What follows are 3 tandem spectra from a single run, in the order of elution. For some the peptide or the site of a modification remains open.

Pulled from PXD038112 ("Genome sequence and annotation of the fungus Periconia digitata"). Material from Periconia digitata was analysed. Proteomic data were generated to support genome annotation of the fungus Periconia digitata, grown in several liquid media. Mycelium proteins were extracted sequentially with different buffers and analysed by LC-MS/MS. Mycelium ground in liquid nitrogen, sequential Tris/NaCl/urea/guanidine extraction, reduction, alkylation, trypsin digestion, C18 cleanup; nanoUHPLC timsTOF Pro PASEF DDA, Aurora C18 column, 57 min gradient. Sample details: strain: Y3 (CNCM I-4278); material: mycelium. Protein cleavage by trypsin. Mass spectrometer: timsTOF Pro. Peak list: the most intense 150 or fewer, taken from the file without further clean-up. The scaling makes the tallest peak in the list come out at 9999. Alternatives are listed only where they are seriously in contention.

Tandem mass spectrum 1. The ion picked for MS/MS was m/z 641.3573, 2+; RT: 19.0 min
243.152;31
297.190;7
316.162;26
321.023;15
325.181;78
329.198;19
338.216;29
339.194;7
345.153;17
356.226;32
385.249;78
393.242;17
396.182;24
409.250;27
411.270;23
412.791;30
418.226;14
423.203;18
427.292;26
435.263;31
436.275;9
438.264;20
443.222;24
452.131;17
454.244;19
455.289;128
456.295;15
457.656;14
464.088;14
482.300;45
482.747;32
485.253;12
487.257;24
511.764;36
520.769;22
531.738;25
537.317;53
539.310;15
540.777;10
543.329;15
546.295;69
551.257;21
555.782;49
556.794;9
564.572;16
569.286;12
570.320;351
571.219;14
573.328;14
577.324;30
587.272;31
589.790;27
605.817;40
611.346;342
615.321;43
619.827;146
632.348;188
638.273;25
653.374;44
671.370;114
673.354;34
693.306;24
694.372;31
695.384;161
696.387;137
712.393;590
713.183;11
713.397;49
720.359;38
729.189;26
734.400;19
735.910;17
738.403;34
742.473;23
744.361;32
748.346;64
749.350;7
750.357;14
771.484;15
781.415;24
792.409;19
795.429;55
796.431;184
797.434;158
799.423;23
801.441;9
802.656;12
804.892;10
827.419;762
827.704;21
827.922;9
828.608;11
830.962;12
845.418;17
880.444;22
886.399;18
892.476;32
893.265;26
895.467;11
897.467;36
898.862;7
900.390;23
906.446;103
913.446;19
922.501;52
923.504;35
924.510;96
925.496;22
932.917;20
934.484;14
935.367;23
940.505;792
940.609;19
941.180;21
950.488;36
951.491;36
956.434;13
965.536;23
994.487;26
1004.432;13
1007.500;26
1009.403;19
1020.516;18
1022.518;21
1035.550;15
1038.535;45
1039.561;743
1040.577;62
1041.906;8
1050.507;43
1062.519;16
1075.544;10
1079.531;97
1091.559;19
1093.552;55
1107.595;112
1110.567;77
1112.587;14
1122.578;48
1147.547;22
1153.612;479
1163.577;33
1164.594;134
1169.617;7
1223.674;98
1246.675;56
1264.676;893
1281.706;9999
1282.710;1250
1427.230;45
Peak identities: b3-NH3 = 325.18, y3 = 385.25, b4-NH3 = 438.26, b4 = 455.29, b4 13C = 456.30, b5 = 570.32, y5 = 611.35, prec-H2O^2 = 632.35, b6 = 671.37, y6 = 712.39, y6 13C = 713.40, y7 = 827.42, b8 = 897.47, y8 = 940.51, y9 = 1039.56, b10 = 1107.60, y10 = 1153.61, prec = 1281.71, prec 13C = 1282.71
Peptide call: KNVLDTPEPLR
Match confidence: 99%
Mods: none; Elemental formula: C56H96N16O18; Neutral mass: 1280.700 Da

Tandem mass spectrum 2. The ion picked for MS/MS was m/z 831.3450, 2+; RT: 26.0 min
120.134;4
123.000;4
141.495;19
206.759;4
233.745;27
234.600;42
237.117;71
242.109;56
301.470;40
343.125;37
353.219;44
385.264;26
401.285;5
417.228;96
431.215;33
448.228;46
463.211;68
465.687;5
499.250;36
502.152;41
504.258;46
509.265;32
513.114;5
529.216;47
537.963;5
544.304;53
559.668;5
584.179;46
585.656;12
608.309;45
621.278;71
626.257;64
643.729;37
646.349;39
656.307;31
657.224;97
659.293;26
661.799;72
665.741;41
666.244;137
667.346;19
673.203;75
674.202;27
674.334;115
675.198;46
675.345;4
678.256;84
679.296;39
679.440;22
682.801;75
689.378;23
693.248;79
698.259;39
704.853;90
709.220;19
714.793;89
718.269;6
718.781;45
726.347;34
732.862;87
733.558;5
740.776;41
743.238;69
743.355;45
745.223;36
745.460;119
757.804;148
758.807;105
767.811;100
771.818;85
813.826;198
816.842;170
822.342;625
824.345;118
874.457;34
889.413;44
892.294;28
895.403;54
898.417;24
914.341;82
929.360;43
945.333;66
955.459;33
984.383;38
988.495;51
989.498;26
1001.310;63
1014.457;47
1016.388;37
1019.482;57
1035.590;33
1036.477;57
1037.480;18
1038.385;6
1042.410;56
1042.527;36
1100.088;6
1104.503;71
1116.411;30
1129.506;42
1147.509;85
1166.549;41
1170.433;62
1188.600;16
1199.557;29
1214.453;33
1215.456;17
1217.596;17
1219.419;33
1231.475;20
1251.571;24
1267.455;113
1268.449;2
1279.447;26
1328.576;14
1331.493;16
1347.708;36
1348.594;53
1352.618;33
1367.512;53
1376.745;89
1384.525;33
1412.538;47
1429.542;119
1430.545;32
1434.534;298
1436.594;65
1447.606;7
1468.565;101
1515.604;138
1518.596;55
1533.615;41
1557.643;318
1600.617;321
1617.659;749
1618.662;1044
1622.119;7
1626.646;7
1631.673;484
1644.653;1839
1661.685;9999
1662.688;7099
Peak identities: y4-NH3 = 431.22, y6 = 674.33, y7-H2O = 743.36, prec-H2O^2 = 822.34, y8 = 874.46, y9 = 988.50, y9 13C = 989.50, y10 = 1170.43, b10 = 1214.45, b10 13C = 1215.46, y12 = 1434.53, b13 = 1515.60, prec = 1661.69, prec 13C = 1662.69
Peptide call: NITYENLSPEDVSK with an iron(III) ion in place of three protons (+52.911 Da); the site is not settled
Match confidence: 40%
Lower-ranked matches: anything else, 60%
Neutral mass: 1660.675 Da

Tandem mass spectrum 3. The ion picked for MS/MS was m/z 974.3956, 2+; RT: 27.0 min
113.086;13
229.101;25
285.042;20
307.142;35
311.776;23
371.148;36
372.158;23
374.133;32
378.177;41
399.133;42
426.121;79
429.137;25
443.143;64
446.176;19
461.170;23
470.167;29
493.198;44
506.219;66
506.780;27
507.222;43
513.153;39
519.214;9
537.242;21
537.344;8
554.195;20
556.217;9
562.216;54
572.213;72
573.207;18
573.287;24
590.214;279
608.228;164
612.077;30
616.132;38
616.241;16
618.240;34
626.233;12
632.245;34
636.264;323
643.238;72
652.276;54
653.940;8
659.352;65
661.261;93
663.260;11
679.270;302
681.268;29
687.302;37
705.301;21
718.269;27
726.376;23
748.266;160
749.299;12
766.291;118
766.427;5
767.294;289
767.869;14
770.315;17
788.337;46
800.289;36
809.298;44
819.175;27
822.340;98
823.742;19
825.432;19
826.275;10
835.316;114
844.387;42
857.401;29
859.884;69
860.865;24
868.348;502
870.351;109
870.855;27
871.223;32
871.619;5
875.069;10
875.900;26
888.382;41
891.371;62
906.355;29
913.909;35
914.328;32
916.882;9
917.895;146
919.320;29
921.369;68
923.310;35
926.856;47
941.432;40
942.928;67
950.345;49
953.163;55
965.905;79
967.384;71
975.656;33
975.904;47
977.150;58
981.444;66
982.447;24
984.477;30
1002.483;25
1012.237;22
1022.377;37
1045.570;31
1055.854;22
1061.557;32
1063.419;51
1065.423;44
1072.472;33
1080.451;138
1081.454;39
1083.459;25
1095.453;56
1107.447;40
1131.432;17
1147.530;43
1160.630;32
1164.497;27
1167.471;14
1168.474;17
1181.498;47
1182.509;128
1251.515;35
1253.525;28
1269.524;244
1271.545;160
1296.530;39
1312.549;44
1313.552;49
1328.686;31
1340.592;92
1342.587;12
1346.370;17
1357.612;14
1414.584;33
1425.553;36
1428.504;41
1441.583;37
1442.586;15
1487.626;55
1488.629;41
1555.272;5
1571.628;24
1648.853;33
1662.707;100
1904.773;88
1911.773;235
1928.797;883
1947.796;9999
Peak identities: y2 = 307.14, b5 = 374.13, y3 = 378.18, b6-H2O = 443.14, b7-H2O = 590.21, b7 = 608.23, y5-H2O = 618.24, y5 = 636.26, b8-H2O = 661.26, b8 = 679.27, y6-H2O = 749.30, b9 = 766.29, y6 = 767.29, y15-H2O^2 = 822.34, b10-H2O = 835.32, y7 = 868.35, y17^2 = 888.38, y18^2 = 916.88, b11-NH3 = 950.35, prec-NH3^2 = 965.91, b11 = 967.38, y8 = 981.44, y8 13C = 982.45, b12-NH3 = 1063.42, b12 = 1080.45, b12 13C = 1081.45, y9 = 1095.45, y10-H2O = 1164.50, b13 = 1181.50, y10 = 1182.51, y11-H2O = 1251.52, y11 = 1269.52, b14 = 1312.55, b14 13C = 1313.55, y12 = 1340.59, b15 = 1441.58, b15 13C = 1442.59, y13 = 1487.63, y13 13C = 1488.63, prec = 1947.80
Peptide call: N(deam)GGGSSFASSNITMEEAC(cam)K
Match confidence: 85%
Lower-ranked matches: anything else, 15%
Mods: deamidation on N1 and carbamidomethylation on C18; Elemental formula: C77H122N22O33S2; Neutral mass: 1946.777 Da